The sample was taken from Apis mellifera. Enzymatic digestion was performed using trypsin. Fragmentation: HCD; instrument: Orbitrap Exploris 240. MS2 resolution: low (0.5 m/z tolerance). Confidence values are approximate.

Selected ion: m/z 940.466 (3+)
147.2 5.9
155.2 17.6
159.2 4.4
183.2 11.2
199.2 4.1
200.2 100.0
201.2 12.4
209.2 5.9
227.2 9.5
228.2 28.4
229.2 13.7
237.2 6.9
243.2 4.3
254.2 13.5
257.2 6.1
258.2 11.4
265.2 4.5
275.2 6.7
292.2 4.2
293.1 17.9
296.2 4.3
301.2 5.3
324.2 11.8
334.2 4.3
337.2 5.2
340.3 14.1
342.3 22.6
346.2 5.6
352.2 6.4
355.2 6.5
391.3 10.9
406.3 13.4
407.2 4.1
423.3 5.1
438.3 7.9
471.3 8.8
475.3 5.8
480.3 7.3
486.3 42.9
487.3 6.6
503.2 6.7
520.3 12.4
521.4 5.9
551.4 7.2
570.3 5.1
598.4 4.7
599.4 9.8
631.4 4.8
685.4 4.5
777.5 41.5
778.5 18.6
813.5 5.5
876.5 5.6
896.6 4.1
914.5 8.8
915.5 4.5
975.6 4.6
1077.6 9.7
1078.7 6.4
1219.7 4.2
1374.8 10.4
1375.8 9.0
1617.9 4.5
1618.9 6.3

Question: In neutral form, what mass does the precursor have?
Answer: Take the m/z, subtract 1.00728, multiply what remains by 3, and you get 2818.376 Da.

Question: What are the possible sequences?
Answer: NIYELFWHVDQPTVYHPELYQK (0.99)

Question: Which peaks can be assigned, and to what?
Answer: y1 at 147.2, y2 at 275.2, y3 at 438.3, y4 at 551.4, y6 at 777.5, y7 at 914.5, y8 at 1077.6, y11 at 1374.8, y13 at 1617.9, b2 at 228.2, b3 at 391.3, b4 at 520.3, y2-18 at 257.2, y2-17 at 258.2, b4-17 at 503.2, b13-18^2 at 813.5, a2 at 200.2, immonium W at 159.2, y6+i at 778.5, y7+i at 915.5, y8+i at 1078.7, y11+i at 1375.8

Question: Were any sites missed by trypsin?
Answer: None were missed.